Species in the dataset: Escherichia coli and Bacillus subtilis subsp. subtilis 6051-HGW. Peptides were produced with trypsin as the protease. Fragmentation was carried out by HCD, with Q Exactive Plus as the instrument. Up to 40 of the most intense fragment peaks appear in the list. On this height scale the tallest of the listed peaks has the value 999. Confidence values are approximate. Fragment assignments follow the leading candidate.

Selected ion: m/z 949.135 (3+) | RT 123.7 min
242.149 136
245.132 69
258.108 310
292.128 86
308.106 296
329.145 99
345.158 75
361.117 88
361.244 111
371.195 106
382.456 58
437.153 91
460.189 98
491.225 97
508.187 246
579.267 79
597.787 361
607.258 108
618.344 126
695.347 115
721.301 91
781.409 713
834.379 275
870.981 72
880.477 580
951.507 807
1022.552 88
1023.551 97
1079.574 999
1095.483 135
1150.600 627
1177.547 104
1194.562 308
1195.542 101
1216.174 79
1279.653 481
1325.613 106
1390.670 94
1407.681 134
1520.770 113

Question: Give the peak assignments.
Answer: 361.244 [y3 +TLK] | 618.344 [y5 +QE] | 781.409 [y6 +Y] | 880.477 [y7 +V] | 951.507 [y8 +A] | 1022.552 [y9 +A] | 1079.574 [y10 +G] | 1150.600 [y11 +A] | 1279.653 [y12 +E] | 308.106 [b2 +FC(+57.02)] | 437.153 [b3 +E] | 508.187 [b4 +A] | 607.258 [b5 +V] | 721.301 [b6 +N] | 834.379 [b7 +L] | 1095.483 [b9 +FN] | 1194.562 [b10 +V] | 1325.613 [b11 +M] | 1390.670 [y13-NH3] | 695.347 [y13-H2O^2] | 1177.547 [b10-NH3] | 242.149 [int LQ] | 245.132 [int ML] | 258.108 [int QE] | 292.128 [int YQ] | 329.145 [int QEA] | 345.158 [int NVM] | 361.117 [int C(+57.02)EA] | 371.195 [int LQE] | 460.189 [int C(+57.02)EAV] | 1023.551 [y9 M+1]

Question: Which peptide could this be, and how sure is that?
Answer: FC(+57.02)EAVNLFNVMLQEAGAAVYQETLK (0.99)

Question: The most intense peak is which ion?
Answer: The identity of the m/z 1079.574 peak is y10: the last 10 residues (GAAVYQETLK), charge 1+.

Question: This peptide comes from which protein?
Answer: Probable flavodoxin 1 (ykuN, O34737, Bacillus subtilis), residues 98 to 122.

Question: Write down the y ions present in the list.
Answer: y3, y5, y6, y7, y8, y9, y10, y11 and y12.

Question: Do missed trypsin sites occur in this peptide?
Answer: Zero missed sites.